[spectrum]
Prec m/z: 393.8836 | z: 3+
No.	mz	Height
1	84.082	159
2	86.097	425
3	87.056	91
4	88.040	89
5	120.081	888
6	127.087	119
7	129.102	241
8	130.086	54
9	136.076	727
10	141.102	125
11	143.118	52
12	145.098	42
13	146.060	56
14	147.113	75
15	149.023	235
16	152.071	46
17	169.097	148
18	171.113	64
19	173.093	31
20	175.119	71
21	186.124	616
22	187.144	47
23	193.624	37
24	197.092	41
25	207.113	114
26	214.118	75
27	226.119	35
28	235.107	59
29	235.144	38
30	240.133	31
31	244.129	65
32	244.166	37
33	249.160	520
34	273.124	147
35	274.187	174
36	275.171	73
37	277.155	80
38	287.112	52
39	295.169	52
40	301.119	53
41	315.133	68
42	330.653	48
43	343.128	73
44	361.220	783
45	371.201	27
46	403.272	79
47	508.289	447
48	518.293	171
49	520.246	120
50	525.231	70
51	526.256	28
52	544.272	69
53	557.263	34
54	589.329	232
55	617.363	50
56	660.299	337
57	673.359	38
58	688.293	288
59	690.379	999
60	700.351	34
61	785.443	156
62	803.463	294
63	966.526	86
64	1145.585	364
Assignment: VYNITINSQK
Reliability: 85%
Lower-ranked matches: VNYITINSQK (prob. 15%)
The peaks leave doubt about the order of one residue pair.
Modified residues: none | Calculated monoisotopic mass: 1178.6295 Da | Precursor error: -0.5 ppm | Backbone bonds with an ion: 5 of 9 | Protein match: Glucosylceramidase (SAMN05444388_101371, A0A1M5GEM5) | Termini: one end was not made by the enzyme | Order not shown by the fragments: V1-N3, I6-S8
Peaks accounted for (top candidate):
mz,ion
84.082,imm. K-17
86.097,imm. L/I
87.056,imm. N
129.102,y1-18
130.086,y1-17
136.076,imm. Y
147.113,y1
173.093,y3-17(2+)
235.144,a2
275.171,y2
295.169,y5(2+)
589.329,y5
690.379,y6
803.463,y7

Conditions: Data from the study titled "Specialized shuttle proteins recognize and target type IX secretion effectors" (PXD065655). The origin of the sample is Flavobacterium johnsoniae. The sample: strain: CJ1827 (streptomycin-resistant derivative of ATCC 17061); material: cell lysate; medium: Casitone Yeast Extract (CYE); extract: anti-GFP co-immunoprecipitation after DSSO cross-linking. Digestion protease: trypsin. These spectra were measured on Q Exactive Plus. Processing: isotope clusters collapsed and converted to charge 1; other peaks left as measured.